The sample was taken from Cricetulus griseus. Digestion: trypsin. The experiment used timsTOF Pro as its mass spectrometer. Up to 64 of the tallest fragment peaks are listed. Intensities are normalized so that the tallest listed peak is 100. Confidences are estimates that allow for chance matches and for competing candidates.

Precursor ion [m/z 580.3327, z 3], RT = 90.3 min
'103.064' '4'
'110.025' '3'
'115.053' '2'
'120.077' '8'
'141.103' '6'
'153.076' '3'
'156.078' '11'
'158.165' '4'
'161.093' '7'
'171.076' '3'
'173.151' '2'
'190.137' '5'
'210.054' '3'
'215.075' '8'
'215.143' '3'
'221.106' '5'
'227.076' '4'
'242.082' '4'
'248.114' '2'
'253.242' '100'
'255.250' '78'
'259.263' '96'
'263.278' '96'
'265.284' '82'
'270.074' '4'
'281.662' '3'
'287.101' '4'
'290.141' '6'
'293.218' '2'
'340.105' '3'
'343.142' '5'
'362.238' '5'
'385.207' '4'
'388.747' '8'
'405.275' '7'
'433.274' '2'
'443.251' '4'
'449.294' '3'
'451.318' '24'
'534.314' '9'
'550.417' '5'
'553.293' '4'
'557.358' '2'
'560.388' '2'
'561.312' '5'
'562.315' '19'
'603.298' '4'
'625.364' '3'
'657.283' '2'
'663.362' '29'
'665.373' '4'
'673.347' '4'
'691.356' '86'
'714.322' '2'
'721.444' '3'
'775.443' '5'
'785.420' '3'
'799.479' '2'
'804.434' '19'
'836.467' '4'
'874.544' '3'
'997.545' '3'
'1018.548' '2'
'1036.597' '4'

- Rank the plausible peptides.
  [TMTpro]-GAEEIVDGNVK[TMTpro]
ID confidence: very high, 99%

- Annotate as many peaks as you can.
  m/z 362.238: b1
m/z 385.207: internal IVDG
m/z 405.275: a2
m/z 433.274: b2
m/z 451.318: y1
m/z 534.314: a3
m/z 562.315: b3
m/z 663.362: a4
m/z 673.347: b4-H2O
m/z 691.356: b4
m/z 721.444: y4
m/z 804.434: b5
m/z 836.467: y5
m/z 1018.548: b7

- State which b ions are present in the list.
  b1, b2, b3, b4, b5 and b7.

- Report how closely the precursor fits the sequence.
  theoretical_mz=580.3325; error=+0.3 ppm.